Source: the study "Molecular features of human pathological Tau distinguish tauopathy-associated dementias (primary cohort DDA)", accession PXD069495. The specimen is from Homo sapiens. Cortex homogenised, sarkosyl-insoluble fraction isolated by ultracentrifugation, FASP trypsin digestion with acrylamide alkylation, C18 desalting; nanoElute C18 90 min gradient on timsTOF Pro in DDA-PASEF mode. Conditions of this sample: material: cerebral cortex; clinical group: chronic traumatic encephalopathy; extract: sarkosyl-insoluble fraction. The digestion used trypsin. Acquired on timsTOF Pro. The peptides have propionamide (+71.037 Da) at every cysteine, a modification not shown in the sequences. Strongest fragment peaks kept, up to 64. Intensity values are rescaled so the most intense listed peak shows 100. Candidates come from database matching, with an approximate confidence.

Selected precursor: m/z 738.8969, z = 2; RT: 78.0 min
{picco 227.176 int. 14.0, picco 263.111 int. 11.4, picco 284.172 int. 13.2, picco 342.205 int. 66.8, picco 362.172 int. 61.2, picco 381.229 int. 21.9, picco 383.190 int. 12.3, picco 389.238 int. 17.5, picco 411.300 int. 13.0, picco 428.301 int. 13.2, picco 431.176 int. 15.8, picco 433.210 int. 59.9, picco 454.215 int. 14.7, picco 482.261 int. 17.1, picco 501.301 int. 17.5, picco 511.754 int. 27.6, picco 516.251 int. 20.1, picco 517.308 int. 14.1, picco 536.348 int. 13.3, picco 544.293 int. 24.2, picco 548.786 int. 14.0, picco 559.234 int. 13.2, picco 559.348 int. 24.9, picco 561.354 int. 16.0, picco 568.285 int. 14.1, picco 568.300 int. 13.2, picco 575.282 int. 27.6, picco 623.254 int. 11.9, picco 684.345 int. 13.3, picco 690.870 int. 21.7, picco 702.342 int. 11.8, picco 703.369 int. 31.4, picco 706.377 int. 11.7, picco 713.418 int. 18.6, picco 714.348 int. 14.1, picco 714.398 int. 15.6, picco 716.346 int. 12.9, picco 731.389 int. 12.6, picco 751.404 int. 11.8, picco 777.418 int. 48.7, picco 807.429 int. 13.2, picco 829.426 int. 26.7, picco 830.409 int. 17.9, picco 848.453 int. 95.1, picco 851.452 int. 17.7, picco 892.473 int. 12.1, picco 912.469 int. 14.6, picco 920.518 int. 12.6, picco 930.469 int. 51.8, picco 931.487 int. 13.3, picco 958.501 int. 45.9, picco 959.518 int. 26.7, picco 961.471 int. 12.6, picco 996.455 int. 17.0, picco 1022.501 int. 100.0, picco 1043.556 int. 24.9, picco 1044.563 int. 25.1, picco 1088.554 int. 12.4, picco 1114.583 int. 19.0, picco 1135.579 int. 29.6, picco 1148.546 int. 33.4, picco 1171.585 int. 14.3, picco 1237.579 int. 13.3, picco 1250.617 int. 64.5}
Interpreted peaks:
y3 +LEK 389.238
y5 +GL 559.348
y6 +M[+15.9949] 706.377
y7 +A 777.418
y8 +A 848.453
y9 +C 1022.501
y9^2+ 511.754
y10 +I 1135.579
y10^2+ 568.300
y11 +D 1250.617
b2 +LL 227.176
b3 +D 342.205
b10 1088.554
y7-CH4SO 713.418
y9-CH4SO 958.501
internal-LDIC 516.251
Possible sequences:
- LLDICAAM[+15.9949]GLLEK (prob. 99%)
Modified residues: oxidation on M8
Chemical formula: C64H113N15O20S2
Theoretical neutral mass: 1475.7728 Da
Explained intensity: 40%
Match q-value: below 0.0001
Source protein: Probable bifunctional dTTP/UTP pyrophosphatase/methyltransferase protein (ASMTL, O95671)
Location: 338-350
Protein's organism: Homo sapiens
Measured neutral mass: 1475.779 Da
Stretches of unproven order: G9-L10, L11-K13